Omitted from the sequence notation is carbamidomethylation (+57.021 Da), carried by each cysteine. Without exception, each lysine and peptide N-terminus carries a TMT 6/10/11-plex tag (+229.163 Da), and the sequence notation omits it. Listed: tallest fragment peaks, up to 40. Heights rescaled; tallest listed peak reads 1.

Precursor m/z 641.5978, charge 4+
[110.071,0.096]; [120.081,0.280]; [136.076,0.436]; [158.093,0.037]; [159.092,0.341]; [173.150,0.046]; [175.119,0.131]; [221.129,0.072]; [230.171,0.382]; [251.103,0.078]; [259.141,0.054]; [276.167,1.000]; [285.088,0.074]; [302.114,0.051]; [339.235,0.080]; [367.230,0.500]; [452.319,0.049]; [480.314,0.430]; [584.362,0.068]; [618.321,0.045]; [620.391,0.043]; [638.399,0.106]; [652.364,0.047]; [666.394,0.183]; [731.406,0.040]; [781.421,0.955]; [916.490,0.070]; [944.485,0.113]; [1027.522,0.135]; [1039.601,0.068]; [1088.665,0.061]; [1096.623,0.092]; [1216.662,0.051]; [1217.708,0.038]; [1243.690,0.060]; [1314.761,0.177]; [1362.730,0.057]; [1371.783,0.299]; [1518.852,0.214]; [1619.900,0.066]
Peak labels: 110.071 -> immonium H, 120.081 -> immonium F, 136.076 -> immonium Y, 158.093 -> y1-NH3, 159.092 -> immonium W, 175.119 -> y1, 230.171 -> cleaved tag, 259.141 -> y2-NH3, 276.167 -> y2, 302.114 -> internal WD, 339.235 -> a1, 367.230 -> b1, 452.319 -> a2, 480.314 -> b2, 584.362 -> internal PEK, 618.321 -> y5, 638.399 -> a3, 666.394 -> b3, 731.406 -> y6, 781.421 -> b4, 916.490 -> a5, 944.485 -> b5, 1027.522 -> b6-H2O, 1088.665 -> y7, 1217.708 -> y8, 1314.761 -> y9, 1371.783 -> y10, 1518.852 -> y11, 1619.900 -> y12
Leading candidate: HLWDYTFGPEKLNIDTR 0.99
PTMs: only the fixed ones | Calculated mass: 2562.3637 Da | Precursor mass error: -0.6 ppm | Bonds covered: 14 of 16 | Protein: Actin-related protein 2 (ACTR2, P61160) | Taxon: Homo sapiens

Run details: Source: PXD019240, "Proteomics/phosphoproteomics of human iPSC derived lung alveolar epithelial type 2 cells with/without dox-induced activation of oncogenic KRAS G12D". Taxon: Homo sapiens. Sample conditions: strain: iPSC line with NKX2-1 GFP and SFTPC tdTomato reporters; material: iPSC-derived alveolar epithelial type 2 cells; genotype: doxycycline-inducible KRAS G12D in AAVS1; extract: whole proteome; tmt mix: doxycycline vs vehicle. The digest was prepared with trypsin. For these measurements the instrument was Q Exactive HF-X. Charge deconvolution was applied to those fragments whose charge was readable.